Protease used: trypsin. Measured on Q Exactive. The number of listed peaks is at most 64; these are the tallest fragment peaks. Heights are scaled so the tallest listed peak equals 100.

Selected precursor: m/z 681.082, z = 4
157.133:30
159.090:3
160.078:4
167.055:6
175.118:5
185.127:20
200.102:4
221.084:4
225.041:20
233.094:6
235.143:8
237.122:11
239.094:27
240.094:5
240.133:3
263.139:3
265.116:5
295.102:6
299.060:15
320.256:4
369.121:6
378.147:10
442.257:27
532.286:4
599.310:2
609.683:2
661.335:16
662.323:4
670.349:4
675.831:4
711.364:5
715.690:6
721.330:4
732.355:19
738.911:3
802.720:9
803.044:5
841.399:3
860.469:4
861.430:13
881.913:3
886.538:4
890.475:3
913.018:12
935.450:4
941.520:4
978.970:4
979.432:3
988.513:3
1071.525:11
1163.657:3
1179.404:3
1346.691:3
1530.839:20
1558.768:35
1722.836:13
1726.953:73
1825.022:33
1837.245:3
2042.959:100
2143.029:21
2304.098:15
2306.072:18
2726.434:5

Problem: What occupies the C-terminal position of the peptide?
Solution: That is arginine (R).

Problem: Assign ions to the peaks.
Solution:
mz,ion
157.133,a(2)
175.118,y(1)
185.127,b(2)
532.286,y(5)
661.335,y(6)
675.831,y(13)^2
711.364,y(14)^2
732.355,y(7)
802.720,y(22)^3
860.469,y(8)
861.430,y(16)^2
988.513,y(9)
1071.525,y(20)^2
1558.768,y(15)
2042.959,y(19)

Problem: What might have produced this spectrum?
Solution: AIMTYVSSFYHAFSGAQKAETAANR
ID confidence: 0.99

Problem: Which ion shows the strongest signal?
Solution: m/z 2042.959 is y(19): the last 19 residues (SSFYHAFSGAQKAETAANR), charge 1+.

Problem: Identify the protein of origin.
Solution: Alpha-actinin-1 (ACTN1, P12814), residues 237 to 261; the same sequence is also encoded elsewhere (other genes: 1).